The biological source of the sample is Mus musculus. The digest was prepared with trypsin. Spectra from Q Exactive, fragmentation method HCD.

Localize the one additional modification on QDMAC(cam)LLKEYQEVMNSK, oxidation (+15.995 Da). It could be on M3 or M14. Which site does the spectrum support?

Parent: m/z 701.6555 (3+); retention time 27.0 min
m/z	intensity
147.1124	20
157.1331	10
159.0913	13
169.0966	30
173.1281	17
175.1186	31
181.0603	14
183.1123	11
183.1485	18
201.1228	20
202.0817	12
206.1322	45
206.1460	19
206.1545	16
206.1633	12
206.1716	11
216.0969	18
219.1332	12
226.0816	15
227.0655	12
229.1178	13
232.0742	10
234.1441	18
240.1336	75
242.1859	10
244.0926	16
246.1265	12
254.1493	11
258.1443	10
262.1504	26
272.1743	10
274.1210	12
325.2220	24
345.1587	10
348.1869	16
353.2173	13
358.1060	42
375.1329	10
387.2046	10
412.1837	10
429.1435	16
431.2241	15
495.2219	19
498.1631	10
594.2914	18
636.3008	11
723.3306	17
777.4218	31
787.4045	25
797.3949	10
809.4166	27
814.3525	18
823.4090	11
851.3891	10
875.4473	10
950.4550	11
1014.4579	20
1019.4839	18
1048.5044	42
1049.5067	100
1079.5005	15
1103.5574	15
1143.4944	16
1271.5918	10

The peptide is QDMAC(cam)LLKEYQEVM(ox)NSK, with the modification on M14. Evidence: y4 at 495.2219, y5 at 594.2914 and y8 at 1014.4579. Fits M14. Does not fit M3.

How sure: secure
Assignments: {"y1 +K": 147.1124, "y2 +S": 234.1441, "y3 +N": 348.1869, "y4 +M(ox)": 495.2219, "y5 +V": 594.2914, "y6 +E": 723.3306, "y7 +Q": 851.3891, "y8 +Y": 1014.4579, "y9 +E": 1143.4944, "y10 +K": 1271.5918, "y10 2+": 636.3008, "b2 +QD": 244.0926, "b3 +M": 375.1329, "y4-CH4SO": 431.2241, "y8-CH4SO": 950.4550, "y9-CH4SO": 1079.5005, "b2-H2O": 226.0816, "b2-NH3": 227.0655, "b3-NH3": 358.1060, "b4-NH3": 429.1435, "b7-H2O": 814.3525, "a2": 216.0969, "AC(cam)L internal": 345.1587, "C(cam)LL internal": 387.2046}